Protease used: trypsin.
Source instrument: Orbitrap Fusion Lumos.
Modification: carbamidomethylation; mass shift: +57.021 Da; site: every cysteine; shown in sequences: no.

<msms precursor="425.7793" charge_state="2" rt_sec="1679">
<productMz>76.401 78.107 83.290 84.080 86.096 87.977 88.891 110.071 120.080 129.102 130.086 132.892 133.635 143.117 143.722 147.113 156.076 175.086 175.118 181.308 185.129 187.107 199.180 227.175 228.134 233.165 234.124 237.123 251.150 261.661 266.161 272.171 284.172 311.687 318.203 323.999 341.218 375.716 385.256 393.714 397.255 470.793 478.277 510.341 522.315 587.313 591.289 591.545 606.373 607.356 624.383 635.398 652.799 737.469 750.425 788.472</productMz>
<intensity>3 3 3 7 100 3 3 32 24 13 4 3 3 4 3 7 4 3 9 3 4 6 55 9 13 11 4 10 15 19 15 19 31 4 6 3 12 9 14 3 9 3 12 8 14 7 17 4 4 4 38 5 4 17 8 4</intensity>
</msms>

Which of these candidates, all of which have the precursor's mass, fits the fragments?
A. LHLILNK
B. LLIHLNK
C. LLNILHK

C, peptide LLNILHK. Series b and y, matched ions: 3 for A, 4 for B and 8 for C.

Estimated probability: 0.99
Fragment annotation:
m/z 84.08: immonium K-NH3
m/z 86.10: immonium L/I
m/z 110.07: immonium H
m/z 129.10: y1-H2O
m/z 130.09: y1-NH3
m/z 147.11: y1
m/z 199.18: a2
m/z 227.18: b2
m/z 228.13: LN internal
m/z 251.15: LH internal
m/z 266.16: y2-H2O
m/z 284.17: y2
m/z 341.22: b3
m/z 397.26: y3
m/z 478.28: NILH internal
m/z 510.34: y4
m/z 607.36: y5-NH3
m/z 624.38: y5
m/z 737.47: y6